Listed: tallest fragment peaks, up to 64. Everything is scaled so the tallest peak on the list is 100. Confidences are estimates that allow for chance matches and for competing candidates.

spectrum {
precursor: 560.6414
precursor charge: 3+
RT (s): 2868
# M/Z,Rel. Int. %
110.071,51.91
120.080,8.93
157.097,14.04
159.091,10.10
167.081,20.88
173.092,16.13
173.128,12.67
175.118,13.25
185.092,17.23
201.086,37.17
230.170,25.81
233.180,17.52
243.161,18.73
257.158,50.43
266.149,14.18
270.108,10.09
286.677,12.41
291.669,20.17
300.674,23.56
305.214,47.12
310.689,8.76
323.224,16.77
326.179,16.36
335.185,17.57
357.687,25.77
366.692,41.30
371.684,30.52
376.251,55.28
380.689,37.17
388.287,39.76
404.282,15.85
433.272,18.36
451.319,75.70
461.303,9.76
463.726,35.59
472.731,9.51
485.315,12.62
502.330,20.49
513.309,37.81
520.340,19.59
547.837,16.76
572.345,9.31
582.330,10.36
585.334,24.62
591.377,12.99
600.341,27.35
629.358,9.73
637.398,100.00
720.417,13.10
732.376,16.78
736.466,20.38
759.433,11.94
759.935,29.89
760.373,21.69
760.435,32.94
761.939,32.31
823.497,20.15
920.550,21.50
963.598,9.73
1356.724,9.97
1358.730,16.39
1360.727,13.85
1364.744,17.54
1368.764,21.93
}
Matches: {"(tmtpro)-AHSC(cam)PSVWK(tmtpro)": "99%"}
Formula: C63[13C]14H120N16[15N]4O19S
Precursor error: -5.2 ppm
Explained intensity: 53%
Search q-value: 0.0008
Source protein: Vitamin K-dependent protein S (PROS1, P07225)
Measured neutral mass: 1678.902 Da
Stretches of unproven order: none
Labelled peaks: 110.071 = immonium H; 157.097 = PS-CO internal; 159.091 = immonium W; 167.081 = PS-H2O internal; 185.092 = PS internal; 257.158 = b2++; 291.669 = b3-H2O++; 300.674 = b3++; 305.214 = cleaved tag; 310.689 = y2-NH3++; 371.684 = b4-H2O++; 376.251 = b1; 380.689 = b4++; 451.319 = y1; 463.726 = b6-H2O++; 472.731 = b6++; 485.315 = a2; 513.309 = b2; 572.345 = a3; 582.330 = b3-H2O; 600.341 = b3; 637.398 = y2; 732.376 = a4; 736.466 = y3; 760.373 = b4; 823.497 = y4; 920.550 = y5

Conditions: organism=Homo sapiens. Proteins were digested with trypsin. How were the spectra acquired? On Orbitrap Exploris 480, using HCD.